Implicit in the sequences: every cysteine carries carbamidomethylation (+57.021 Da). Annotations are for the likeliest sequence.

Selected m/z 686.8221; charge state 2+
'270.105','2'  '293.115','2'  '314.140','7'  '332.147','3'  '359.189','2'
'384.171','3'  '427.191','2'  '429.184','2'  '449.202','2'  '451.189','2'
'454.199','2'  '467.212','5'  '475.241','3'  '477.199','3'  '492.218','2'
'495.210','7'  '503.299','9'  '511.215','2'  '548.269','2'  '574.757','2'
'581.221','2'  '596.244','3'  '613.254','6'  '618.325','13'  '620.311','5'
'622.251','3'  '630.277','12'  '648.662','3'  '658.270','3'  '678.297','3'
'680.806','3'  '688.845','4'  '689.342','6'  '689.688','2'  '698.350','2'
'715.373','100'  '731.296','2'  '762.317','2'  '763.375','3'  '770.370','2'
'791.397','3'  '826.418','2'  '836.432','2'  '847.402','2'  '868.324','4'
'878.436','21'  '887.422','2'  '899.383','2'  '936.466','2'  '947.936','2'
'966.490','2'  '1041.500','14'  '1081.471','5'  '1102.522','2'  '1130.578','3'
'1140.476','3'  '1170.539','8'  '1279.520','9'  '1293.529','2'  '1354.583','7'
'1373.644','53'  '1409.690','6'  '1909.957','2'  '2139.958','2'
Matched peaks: 503.299 (y5); 618.325 (y6 +N[Deamidated]); 715.373 (y7 +P); 878.436 (y8 +Y); 1041.500 (y9 +Y); 1170.539 (y10 +E); 332.147 (b3 +TTE); 495.210 (b4 +Y); 658.270 (b5 +Y); 698.350 (y7-NH3); 314.140 (b3-H2O); 477.199 (b4-H2O); 467.212 (a4); 630.277 (a5); 678.297 (prec-NH3++); 293.115 (EY internal)
Assignment: TTEYYPN[Deamidated]GGLTR (confidence 98%)
Modifications: deamidation on N7
Calculated mass: 1371.6307 Da
Precursor mass error: -0.7 ppm
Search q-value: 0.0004
Source protein: Apolipoprotein(a) (LPA, P08519)
Protein's organism: Homo sapiens
Measured neutral mass: 1371.630 Da

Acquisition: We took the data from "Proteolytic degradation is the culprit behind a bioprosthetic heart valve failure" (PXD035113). Taxonomy: Homo sapiens. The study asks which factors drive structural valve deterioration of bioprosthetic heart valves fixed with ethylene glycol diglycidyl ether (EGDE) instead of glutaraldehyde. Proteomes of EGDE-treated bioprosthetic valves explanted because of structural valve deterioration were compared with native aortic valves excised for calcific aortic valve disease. Proteins were digested with trypsin. The instrument was maXis.